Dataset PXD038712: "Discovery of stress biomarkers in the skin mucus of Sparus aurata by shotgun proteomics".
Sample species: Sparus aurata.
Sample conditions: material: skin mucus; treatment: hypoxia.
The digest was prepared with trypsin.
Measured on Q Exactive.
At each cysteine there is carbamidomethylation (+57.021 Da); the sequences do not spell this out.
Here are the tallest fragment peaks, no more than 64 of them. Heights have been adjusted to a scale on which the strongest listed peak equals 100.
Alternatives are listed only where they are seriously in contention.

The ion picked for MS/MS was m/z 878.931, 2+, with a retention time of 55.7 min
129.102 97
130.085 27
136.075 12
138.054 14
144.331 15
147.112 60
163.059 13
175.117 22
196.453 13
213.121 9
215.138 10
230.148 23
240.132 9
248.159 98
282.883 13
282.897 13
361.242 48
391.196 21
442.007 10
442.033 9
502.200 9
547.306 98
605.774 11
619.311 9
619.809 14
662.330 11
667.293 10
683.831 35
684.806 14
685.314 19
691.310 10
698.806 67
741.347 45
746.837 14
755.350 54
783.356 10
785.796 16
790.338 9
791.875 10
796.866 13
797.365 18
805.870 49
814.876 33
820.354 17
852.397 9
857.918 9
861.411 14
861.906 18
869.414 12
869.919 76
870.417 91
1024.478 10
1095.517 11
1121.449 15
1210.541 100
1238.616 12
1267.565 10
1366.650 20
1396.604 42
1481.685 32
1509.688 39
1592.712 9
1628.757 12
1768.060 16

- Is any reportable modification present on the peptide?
  Nope.

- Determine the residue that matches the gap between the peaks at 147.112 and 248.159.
  The observed gap, 101.047, agrees with the residue mass of threonine (T), 101.048.

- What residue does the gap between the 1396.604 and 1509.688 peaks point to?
  Taking the difference yields 113.084, in agreement with leucine or isoleucine (L/I), residue mass 113.084.

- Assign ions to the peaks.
  y(1)-H2O (129.10); y(1)-NH3 (130.09); y(1) (147.11); int(LT) (215.14); y(2)-H2O (230.15); y(2) (248.16); y(3) (361.24); b(3) (391.20); y(5) (547.31); b(10)(2+) (605.77); y(11)(2+) (619.31); y(6) (662.33); y(12)(2+) (683.83); b(12)(2+) (698.81); y(13)(2+) (741.35); b(13)-NH3(2+) (746.84); b(13)(2+) (755.35); b(14)-H2O(2+) (796.87); b(14)-NH3(2+) (797.37); b(14)(2+) (805.87); y(14)(2+) (814.88); parent-H2O(2+) (869.92); parent-NH3(2+) (870.42); b(9) (1095.52); b(10) (1210.54); b(11) (1267.57); y(12) (1366.65); b(12) (1396.60); y(13) (1481.69); b(13) (1509.69); b(14)-H2O (1592.71); y(14) (1628.76)

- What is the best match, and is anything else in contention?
  * KFDEGRNTFDGELTK (prob. 99%)

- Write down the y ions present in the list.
  y1, y2, y3, y5, y6, y11, y12, y13 and y14.

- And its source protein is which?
  Protein disulfide-isomerase (P4HB, A0A671TNP4), residues 206 to 220.

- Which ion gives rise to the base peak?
  That peak, m/z 1210.541, is b(10): the first 10 residues (KFDEGRNTFD), charge 1+.

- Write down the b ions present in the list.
  b3, b9, b10, b11, b12, b13 and b14.